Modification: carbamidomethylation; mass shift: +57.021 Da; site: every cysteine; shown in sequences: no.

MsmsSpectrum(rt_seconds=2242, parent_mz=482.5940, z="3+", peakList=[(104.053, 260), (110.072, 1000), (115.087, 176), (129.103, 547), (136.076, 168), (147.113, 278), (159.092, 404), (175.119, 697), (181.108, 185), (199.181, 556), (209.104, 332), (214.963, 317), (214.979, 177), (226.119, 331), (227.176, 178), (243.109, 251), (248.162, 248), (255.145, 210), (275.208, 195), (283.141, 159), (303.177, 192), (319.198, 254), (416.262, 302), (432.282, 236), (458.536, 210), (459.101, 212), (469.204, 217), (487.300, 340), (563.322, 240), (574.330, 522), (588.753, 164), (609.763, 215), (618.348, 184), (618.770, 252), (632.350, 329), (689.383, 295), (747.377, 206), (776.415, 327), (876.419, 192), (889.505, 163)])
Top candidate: IIPQGADSTMLATK [very likely]
Mods: none | Explained intensity: 24% | Bond coverage: 6 of 13 | Protein: Nuclear pore complex protein Nup214 (NUP214, P35658) | Stretches of unproven order: P3-T9
Fragment ions: 199.181 is a2; 129.103 is y1-H2O; 147.113 is y1; 104.053 is imm M; 319.198 is y3; 248.162 is y2; 563.322 is y5; 432.282 is y4; 227.176 is b2
Likely co-fragmented peptide: NQWQLSADDLKK (3+, m/z 482.58): 243.109 is b2; 275.208 is y2; 618.348 is y5; 689.383 is y6; 776.415 is y7; 889.505 is y8

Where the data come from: Sample conditions: material: SDS-PAGE gel band of immunoprecipitate; treatment: immunoprecipitation with monoclonal antibody; extract: antibody pull-down, in-gel digest. The sample was digested using trypsin. The method of fragmentation was HCD.